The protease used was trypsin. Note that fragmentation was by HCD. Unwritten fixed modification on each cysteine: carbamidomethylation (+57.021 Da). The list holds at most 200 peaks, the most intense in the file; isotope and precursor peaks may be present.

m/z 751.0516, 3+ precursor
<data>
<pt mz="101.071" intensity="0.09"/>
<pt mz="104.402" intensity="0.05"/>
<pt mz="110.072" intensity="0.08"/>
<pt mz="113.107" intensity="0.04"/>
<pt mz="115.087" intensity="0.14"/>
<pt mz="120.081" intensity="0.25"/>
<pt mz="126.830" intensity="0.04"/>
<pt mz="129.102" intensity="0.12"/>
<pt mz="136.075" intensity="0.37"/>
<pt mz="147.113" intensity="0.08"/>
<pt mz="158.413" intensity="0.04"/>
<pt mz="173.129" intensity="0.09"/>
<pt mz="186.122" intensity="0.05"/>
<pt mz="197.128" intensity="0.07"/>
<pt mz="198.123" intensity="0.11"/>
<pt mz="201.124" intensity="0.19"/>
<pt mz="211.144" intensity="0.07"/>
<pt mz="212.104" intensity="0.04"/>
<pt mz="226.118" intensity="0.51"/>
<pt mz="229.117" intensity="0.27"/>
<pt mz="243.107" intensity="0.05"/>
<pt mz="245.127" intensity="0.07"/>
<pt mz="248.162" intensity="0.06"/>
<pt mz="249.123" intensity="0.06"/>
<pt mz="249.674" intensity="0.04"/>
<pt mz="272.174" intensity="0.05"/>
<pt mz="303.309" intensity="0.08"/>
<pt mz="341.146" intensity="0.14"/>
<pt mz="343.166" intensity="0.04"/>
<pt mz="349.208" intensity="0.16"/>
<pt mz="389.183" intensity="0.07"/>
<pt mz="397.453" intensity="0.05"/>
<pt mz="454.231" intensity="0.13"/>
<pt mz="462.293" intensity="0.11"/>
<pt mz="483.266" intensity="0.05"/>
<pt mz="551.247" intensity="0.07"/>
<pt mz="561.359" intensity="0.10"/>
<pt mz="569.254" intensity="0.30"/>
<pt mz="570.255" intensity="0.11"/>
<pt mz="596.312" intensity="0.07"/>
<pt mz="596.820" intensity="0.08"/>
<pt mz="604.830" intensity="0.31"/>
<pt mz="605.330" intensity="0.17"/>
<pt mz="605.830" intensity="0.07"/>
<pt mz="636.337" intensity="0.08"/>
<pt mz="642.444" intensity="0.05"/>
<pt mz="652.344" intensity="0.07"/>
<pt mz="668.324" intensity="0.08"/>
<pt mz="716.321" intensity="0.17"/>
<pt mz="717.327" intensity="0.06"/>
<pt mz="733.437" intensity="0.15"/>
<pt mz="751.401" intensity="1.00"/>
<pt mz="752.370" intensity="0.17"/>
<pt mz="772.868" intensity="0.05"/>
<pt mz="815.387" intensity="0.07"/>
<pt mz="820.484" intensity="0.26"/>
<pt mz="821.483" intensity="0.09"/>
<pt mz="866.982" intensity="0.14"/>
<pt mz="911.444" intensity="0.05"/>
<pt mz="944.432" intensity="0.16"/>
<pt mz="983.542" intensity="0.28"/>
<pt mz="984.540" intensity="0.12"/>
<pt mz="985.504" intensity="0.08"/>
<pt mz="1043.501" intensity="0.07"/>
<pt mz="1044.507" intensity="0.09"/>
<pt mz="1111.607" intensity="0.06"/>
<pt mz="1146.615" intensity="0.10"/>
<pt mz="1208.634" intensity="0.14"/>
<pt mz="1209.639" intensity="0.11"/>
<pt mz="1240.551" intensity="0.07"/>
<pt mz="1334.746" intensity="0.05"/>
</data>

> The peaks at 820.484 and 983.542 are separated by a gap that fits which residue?
The residue mass of tyrosine (Y) is 163.063, which matches the gap of 163.058.

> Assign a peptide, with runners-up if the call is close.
{"VEFPQDLDVPQYSTAVITTK": "99%"}

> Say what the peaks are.
  101.071 imm(Q)
  120.081 imm(F)
  129.102 y1-H2O
  136.075 imm(Y)
  147.113 y1
  197.128 internal VP
  198.123 internal PQ-CO
  201.124 a2
  226.118 internal PQ
  229.117 b2
  245.127 internal FP
  248.162 y2
  272.174 y5-H2O++
  341.146 internal PQD
  349.208 y3
  389.183 internal PQY
  454.231 internal PQDL
  462.293 y4
  483.266 y9-H2O++
  561.359 y5
  569.254 internal PQDLD
  570.255 internal PQDLD iso1
  596.312 y11-NH3++
  596.820 y11-NH3++ iso1
  604.830 y11++
  605.330 y11++ iso1
  605.830 y11++ iso2
  668.324 internal PQDLDV
  716.321 b6
  717.327 b6 iso1
  733.437 y7
  820.484 y8
  821.483 y8 iso1
  944.432 b8
  983.542 y9
  984.540 y9 iso1
  1043.501 b9
  1044.507 b9 iso1
  1111.607 y10
  1208.634 y11
  1209.639 y11 iso1